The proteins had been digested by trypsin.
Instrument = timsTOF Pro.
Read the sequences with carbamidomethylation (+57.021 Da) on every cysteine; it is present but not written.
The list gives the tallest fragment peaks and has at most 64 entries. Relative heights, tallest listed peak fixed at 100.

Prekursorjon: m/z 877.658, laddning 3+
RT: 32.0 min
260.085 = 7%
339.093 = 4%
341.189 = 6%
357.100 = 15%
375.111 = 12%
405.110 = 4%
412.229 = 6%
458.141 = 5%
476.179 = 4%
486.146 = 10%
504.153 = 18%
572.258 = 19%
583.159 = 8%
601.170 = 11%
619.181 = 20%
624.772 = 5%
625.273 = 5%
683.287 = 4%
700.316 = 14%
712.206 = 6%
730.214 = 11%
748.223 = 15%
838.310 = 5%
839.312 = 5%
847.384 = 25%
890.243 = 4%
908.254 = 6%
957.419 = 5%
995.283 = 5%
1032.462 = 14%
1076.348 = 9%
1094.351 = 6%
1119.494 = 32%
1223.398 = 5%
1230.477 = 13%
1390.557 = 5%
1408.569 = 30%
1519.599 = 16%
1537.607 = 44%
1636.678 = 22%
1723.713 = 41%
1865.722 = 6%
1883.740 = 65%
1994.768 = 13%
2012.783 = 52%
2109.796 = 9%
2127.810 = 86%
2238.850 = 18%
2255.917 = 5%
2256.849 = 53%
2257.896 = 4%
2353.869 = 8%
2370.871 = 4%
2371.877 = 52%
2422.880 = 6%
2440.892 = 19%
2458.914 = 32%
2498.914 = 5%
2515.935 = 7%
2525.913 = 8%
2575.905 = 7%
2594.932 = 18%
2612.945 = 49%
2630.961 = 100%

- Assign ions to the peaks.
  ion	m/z
y3	341.189
y4	412.229
y5	572.258
y6	700.316
y7	847.384
y9	1032.462
y10	1119.494
y11(2+)	624.772
y12	1408.569
y13	1537.607
y14	1636.678
y15	1723.713
y16	1883.740
y17	2012.783
y18	2127.810
y19	2256.849
y20	2371.877
y21	2458.914
y22	2515.935
y22(3+)	839.312
b3	260.085
b4	375.111
b5	504.153
b6	619.181
b7	748.223
b8	908.254
b9	995.283
b10	1094.351
b11	1223.398
y6-NH3	683.287
y12-H2O	1390.557
y13-H2O	1519.599
y16-H2O	1865.722
y17-H2O	1994.768
y18-H2O	2109.796
y19-H2O	2238.850
y20-H2O	2353.869
y21-H2O	2440.892
y22-NH3	2498.914
b4-H2O	357.100
b5-H2O	486.146
b6-H2O	601.170
b7-H2O	730.214
b8-H2O	890.243
b10-H2O	1076.348
precursor	2630.961
internal ECSV	476.179
y11(2+) 13C	625.273

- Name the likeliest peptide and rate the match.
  {"DGSDEDECSVECESGQFQCAHGK": "almost certain"}